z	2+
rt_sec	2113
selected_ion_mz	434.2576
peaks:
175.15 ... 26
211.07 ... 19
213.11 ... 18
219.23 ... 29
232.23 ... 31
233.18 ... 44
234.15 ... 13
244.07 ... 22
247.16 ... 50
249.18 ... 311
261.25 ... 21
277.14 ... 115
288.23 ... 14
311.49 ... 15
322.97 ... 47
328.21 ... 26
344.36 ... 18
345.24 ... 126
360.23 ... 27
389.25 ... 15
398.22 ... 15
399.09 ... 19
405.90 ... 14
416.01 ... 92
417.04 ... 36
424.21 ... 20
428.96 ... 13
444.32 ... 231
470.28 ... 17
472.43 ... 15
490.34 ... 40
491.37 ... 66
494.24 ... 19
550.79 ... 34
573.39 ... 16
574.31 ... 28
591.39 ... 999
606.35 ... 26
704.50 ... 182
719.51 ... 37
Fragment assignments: 175.15 y1 +R; 232.23 y2 +G; 345.24 y3 +I; 444.32 y4 +V; 591.39 y5 +F; 704.50 y6 +L; 277.14 b2 +YL; 328.21 y3-NH3; 574.31 y5-NH3; 249.18 a2
Peptide matches: {"YLFVIGR": "high, 99%"}
Chemical formula: C43H66N10O9
Monoisotopic mass: 866.5014 Da
Backbone bonds with an ion: 6 of 6
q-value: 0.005
Residues whose order the peaks leave open: none

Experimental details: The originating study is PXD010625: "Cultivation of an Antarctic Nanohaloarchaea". The sample: run type: fraction series; organism: Candidatus Nanohaloarchaeum antarcticus with Halorubrum lacusprofundi (enrichment co-culture); material: cells (whole cell protein extract); extract: SDS-PAGE gel slice, in-gel trypsin digest; fraction: gel slice 95-175 kDa. The digest was prepared with trypsin. The data come from Orbitrap Fusion Lumos. Expect fragment mass errors of up to 0.5 m/z.